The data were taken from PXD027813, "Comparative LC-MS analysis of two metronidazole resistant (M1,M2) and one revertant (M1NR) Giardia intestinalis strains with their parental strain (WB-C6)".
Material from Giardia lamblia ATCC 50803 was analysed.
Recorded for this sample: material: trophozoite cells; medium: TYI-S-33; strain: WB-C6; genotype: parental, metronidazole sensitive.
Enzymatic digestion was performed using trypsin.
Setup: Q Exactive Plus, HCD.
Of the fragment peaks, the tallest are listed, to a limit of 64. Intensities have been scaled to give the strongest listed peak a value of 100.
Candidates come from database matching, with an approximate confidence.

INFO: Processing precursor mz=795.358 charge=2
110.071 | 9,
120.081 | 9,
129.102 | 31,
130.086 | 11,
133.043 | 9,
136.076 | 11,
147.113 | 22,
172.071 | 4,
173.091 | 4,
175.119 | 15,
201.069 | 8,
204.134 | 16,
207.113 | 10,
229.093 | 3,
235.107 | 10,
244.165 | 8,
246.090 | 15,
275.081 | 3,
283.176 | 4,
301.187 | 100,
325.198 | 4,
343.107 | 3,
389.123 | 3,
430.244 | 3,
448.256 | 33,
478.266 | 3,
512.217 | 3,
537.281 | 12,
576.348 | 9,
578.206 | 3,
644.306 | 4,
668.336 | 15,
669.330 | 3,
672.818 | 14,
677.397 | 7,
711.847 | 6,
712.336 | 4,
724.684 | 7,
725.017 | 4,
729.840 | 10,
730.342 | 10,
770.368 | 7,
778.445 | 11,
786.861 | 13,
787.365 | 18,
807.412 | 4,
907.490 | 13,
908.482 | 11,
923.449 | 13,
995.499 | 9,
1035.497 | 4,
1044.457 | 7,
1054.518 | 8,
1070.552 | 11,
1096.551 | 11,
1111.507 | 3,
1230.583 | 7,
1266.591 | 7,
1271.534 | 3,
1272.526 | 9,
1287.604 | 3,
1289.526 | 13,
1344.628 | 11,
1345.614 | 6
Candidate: MNGGC[+57.0215]YETTKFPGK (confidence 0.99)
Molecular formula: C68H104N18O22S2; Calculated monoisotopic mass: 1588.7014 Da; Explained intensity: 61%; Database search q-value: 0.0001; Precursor neutral mass: 1588.701 Da; Residues the ladder does not order: none
Annotated peaks:
  147.113 y1
  204.134 y2
  301.187 y3
  448.256 y4
  576.348 y5
  677.397 y6
  778.445 y7
  907.490 y8
  1070.552 y9
  1230.583 y10
  1287.604 y11
  644.306 y11++
  1344.628 y12
  672.818 y12++
  729.840 y13++
  246.090 b2
  1289.526 b11
  129.102 y1-H2O
  130.086 y1-NH3
  283.176 y3-H2O
  430.244 y4-H2O
  343.107 b4-NH3
  172.071 int(NG)
  229.093 int(NGG)
  275.081 int(GGC[+57.0215])
  389.123 int(NGGC[+57.0215])
  478.266 int(TTKF)
  120.081 imm. F
  133.043 imm. C(cam)
  136.076 imm. Y
  730.342 y13++ 13C